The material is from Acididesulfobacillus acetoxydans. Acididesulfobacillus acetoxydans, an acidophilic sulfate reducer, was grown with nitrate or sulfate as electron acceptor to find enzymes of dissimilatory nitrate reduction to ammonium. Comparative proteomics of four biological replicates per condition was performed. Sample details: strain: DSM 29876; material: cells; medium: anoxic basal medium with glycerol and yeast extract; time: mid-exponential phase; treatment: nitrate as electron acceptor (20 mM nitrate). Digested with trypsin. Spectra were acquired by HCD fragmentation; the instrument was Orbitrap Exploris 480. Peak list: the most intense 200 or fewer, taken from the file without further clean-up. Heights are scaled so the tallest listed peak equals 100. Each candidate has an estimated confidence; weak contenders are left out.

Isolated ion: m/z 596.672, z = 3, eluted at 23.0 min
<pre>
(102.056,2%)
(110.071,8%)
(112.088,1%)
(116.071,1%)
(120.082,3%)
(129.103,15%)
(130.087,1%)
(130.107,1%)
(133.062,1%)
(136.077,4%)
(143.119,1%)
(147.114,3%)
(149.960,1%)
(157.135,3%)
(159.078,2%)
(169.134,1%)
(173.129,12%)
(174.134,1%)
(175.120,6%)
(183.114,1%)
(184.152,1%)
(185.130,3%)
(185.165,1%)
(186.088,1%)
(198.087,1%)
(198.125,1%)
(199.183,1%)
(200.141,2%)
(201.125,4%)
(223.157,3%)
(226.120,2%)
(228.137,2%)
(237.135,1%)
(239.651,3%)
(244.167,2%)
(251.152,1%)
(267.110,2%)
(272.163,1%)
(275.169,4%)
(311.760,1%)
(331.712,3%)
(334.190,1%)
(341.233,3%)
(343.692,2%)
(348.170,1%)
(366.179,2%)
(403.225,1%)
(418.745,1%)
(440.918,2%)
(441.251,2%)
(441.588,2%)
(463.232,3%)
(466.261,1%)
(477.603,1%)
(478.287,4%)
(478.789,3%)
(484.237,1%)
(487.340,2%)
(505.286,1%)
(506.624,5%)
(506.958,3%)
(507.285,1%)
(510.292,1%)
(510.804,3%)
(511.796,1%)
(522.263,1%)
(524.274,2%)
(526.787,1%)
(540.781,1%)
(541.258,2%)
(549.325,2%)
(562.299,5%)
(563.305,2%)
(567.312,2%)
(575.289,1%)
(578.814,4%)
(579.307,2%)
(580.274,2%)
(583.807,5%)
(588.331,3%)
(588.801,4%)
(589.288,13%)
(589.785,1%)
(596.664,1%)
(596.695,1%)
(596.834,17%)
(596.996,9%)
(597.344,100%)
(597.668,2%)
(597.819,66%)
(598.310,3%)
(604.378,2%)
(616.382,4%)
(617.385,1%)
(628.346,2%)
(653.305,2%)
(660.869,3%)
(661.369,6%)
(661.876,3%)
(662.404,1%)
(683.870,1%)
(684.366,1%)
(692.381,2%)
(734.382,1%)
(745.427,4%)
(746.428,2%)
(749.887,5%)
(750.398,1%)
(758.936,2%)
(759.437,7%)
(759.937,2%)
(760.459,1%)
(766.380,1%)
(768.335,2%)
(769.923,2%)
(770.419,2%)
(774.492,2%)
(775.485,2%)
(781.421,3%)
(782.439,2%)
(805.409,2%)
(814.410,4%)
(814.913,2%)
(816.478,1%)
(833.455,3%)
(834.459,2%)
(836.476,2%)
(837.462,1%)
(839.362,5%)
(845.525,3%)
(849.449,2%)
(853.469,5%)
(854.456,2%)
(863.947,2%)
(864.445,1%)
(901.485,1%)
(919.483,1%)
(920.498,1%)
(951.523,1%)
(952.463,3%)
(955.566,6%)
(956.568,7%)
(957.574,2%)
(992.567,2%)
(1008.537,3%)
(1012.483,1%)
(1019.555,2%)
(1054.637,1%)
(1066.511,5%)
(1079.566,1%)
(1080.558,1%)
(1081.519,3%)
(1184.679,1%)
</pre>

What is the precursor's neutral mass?
1786.994 Da; that is (m/z − 1.00728) times 3.

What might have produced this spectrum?
TGIPVHEVPLEEALKR
ID confidence: very likely, 90%
Close rivals: none

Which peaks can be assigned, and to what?
H immonium = 110.071, y(8)+ 13C = 956.568, y(1)+ = 175.120, y(8)+ = 955.566, y(6)+ = 745.427, y(8)++ = 478.287, y(5)+ = 616.382, y(8)++ 13C = 478.789, y(11)++ = 660.869, b(8)+ = 833.455, y(6)+ 13C = 746.428, E immonium = 102.056, a(3)+ = 244.167, b(8)+ 13C = 834.459, y(3)-NH3++ = 200.141, y(13)++ = 758.936, y(8)+ 13C2 = 957.574, b(2)+ = 159.078, y(4)+ = 487.340, y(5)+ 13C = 617.385, b(7)+ = 734.382, b(3)+ = 272.163, y(9)+ = 1054.637, R-NH3 immonium = 112.088

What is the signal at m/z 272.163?
m/z 272.163 is due to b(3)+, that is, the first 3 residues (TGI), charge 1+.

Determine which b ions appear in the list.
b2, b3, b7 and b8.